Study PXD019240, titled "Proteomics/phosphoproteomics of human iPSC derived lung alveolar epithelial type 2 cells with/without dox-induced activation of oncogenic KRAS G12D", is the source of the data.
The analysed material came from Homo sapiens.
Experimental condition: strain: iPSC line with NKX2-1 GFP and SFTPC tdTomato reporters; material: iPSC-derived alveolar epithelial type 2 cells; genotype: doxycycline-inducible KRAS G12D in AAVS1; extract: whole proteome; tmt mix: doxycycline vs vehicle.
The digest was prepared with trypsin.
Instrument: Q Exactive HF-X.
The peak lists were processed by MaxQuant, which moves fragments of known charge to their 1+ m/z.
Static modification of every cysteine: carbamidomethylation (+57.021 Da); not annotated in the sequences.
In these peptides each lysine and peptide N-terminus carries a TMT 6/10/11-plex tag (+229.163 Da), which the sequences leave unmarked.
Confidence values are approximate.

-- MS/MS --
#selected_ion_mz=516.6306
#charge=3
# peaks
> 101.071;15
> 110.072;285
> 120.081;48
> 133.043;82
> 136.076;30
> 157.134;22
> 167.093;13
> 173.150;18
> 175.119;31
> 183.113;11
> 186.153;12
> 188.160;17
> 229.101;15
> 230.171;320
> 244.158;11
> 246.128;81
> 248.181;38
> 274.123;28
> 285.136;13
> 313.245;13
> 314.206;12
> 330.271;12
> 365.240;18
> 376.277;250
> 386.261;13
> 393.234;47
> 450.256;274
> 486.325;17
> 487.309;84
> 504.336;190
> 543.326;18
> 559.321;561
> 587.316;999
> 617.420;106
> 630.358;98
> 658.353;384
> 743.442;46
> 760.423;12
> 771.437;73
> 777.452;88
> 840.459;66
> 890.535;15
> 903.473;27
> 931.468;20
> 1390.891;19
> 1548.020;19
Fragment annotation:
m/z 587.316: b3
m/z 559.321: a3
m/z 658.353: b4
m/z 230.171: tag ion
m/z 110.072: imm H
m/z 450.256: b2
m/z 376.277: y1
m/z 504.336: y2
m/z 617.420: y3
m/z 630.358: a4
m/z 777.452: y4
m/z 487.309: y2-NH3
m/z 133.043: imm C(cam)
m/z 246.128: internal LC-CO
m/z 771.437: b5
m/z 393.234: b1
m/z 743.442: a5
m/z 136.076: imm Y
m/z 274.123: internal LC
m/z 903.473: a6
m/z 931.468: b6
m/z 365.240: a1
m/z 486.325: y2-H2O
m/z 101.071: imm Q
m/z 890.535: y5
m/z 760.423: y4-NH3
m/z 244.158: y2-NH3++
Top candidate: YGHALCLQK 99%
Modified residues: only the fixed ones; Molecular formula: C64[13C]8H116N16[15N]2O17S; Calculated monoisotopic mass: 1546.8696 Da; Mass error: +0.3 ppm; Bond coverage: 8 of 8; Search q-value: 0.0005; Protein: Uveal autoantigen with coiled-coil domains and ankyrin repeats (UACA, Q9BZF9); Organism: Homo sapiens; Neutral mass: 1546.870 Da; Order not fixed by the main ion series: none